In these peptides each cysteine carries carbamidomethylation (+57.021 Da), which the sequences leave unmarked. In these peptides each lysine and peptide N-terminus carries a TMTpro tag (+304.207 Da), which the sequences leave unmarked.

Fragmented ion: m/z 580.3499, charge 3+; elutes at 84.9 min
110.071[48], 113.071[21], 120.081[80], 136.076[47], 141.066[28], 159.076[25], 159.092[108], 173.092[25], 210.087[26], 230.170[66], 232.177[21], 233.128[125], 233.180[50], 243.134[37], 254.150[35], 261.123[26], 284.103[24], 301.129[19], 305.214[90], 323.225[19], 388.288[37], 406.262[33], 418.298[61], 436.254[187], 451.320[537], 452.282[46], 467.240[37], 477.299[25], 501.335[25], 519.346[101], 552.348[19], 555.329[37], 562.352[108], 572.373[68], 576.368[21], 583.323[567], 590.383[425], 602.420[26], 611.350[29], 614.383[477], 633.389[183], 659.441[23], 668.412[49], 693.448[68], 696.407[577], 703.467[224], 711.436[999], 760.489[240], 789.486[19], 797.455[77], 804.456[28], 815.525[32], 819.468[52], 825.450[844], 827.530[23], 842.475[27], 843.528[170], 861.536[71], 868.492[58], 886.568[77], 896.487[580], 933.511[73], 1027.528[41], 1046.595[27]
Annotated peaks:
- 159.092: W immonium
- 305.214: tag ion
- 406.262: b1
- 451.320: y1
- 501.335: b2-18
- 519.346: b2
- 562.352: y2-18
- 633.389: b3
- 693.448: y3
- 819.468: b4
- 933.511: b5
- 1046.595: b6
Proposed peptide: TINWNLLEK [very strong, 99%]
Elemental formula: C68[13C]14H133N15[15N]4O21
Calculated monoisotopic mass: 1738.0275 Da
Mass error: +0.2 ppm
Explained intensity: 17%
Measured neutral mass: 1738.028 Da
Another precursor seems to contribute: MFLEAMPYK, charge 3, m/z 579.99; its peaks: b2 583.323, y2 614.383, b3 696.407, y3 711.436, b4 825.450, y4 842.475, b5 896.487, b6 1027.528

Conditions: Species sampled: Rattus norvegicus. The protease here was trypsin. Spectrometer: Q Exactive HF.